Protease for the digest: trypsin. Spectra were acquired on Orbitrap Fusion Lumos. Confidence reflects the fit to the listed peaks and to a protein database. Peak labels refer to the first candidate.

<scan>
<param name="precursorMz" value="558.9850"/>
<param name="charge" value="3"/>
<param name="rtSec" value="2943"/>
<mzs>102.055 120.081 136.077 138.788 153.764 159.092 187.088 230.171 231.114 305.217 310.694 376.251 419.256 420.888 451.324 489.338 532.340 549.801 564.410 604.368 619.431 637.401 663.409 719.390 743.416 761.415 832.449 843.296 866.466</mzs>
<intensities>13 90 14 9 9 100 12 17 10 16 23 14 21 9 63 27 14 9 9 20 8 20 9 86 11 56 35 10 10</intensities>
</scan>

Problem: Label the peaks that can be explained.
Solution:
451.324 y1 +K(tmtpro)
637.401 y2 +W
376.251 b1 +(tmtpro)-A
489.338 b2 +I
604.368 b3 +D
719.390 b4 +D
866.466 b5 +F
310.694 y2-NH3++
120.081 imm. F
159.092 imm. W
305.217 intact tag

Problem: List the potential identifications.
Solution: (tmtpro)-AIDDFTAWK(tmtpro) (99%)